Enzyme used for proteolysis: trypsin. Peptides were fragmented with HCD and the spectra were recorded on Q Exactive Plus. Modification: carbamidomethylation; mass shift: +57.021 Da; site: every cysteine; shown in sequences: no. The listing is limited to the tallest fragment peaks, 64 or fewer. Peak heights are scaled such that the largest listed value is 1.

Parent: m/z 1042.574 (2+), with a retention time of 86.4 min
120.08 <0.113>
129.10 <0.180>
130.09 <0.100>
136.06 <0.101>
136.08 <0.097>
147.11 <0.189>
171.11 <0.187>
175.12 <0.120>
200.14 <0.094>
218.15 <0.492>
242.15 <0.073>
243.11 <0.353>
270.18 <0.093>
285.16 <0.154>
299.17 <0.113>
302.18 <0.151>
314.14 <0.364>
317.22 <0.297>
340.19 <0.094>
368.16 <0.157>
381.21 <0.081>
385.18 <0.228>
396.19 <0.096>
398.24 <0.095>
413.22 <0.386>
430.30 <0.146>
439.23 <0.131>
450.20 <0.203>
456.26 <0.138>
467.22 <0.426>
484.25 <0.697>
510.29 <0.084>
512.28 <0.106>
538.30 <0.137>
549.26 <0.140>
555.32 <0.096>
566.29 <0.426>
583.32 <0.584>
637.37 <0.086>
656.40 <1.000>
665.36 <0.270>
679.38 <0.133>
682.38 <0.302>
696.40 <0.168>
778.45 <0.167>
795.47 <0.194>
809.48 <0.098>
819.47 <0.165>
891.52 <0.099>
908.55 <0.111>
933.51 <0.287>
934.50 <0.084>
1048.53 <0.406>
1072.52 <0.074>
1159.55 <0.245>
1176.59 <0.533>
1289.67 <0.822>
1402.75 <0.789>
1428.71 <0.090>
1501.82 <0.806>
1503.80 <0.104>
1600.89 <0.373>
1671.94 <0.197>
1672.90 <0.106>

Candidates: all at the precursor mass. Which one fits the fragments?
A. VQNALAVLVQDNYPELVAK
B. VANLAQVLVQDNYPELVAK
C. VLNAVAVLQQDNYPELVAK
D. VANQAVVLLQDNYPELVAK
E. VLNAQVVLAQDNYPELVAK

Choice D (VANQAVVLLQDNYPELVAK).

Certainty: firm, 99%
Fragment assignments:
* 129.10 = y1-H2O
* 130.09 = y1-NH3
* 136.08 = Y immonium
* 147.11 = y1
* 171.11 = b2
* 200.14 = y2-H2O
* 218.15 = y2
* 242.15 = internal-LQ
* 243.11 = internal-NQ
* 270.18 = internal-AVV
* 285.16 = b3
* 299.17 = internal-QAV
* 314.14 = internal-ANQ
* 317.22 = y3
* 340.19 = internal-PEL
* 385.18 = internal-ANQA
* 396.19 = b4-NH3
* 398.24 = internal-QAVV
* 413.22 = b4
* 430.30 = y4
* 456.26 = a5
* 467.22 = b5-NH3
* 484.25 = b5
* 510.29 = internal-PELVA
* 555.32 = a6
* 566.29 = b6-NH3
* 583.32 = b6
* 656.40 = y6
* 665.36 = b7-NH3
* 682.38 = b7
* 778.45 = b8-NH3
* 795.47 = b8
* 819.47 = y7
* 891.52 = b9-NH3
* 908.55 = b9
* 933.51 = y8
* 1048.53 = y9
* 1159.55 = y10-NH3
* 1176.59 = y10
* 1289.67 = y11
* 1402.75 = y12
* 1501.82 = y13
* 1600.89 = y14
* 1671.94 = y15